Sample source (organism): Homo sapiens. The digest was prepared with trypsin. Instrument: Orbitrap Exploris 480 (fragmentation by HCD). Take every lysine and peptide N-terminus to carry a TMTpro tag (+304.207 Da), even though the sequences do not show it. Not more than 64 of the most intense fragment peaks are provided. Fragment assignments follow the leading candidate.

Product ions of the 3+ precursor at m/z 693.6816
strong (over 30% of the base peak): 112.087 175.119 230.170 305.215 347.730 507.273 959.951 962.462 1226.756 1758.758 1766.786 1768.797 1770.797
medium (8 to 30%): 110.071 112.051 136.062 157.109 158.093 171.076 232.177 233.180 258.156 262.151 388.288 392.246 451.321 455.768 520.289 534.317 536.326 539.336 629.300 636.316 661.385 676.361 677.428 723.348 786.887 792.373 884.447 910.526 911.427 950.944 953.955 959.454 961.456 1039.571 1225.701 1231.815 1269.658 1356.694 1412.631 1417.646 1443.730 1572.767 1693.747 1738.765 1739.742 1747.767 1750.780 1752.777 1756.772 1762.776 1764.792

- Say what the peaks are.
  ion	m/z
y1 +R	175.119
y2 +S	262.151
y3^2 +K	347.730
y5 +TD	910.526
y5^2	455.768
y6 +E	1039.571
y6^2	520.289
y8 +TE	1269.658
y9 +S	1356.694
y10 +S	1443.730
y11 +E	1572.767
y11^2	786.887
b1 +S	392.246
b2 +D	507.273
b3 +E	636.316
b4 +S	723.348
b6 +ST	911.427
y1-H2O	157.109
y1-NH3	158.093
y3-NH3	677.428
b5-H2O	792.373
R-NH3 immonium	112.087
tag ion	305.215

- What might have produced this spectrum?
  {"SDESSTEETDKSR": "confident"}

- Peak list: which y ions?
  y1, y2, y3, y5, y6, y8, y9, y10 and y11.

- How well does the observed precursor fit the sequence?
  With a calculated m/z of 693.6826, the error comes to -1.5 ppm.

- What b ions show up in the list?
  b1, b2, b3, b4 and b6.

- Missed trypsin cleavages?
  Cleavage was missed after K11, for a total of 1.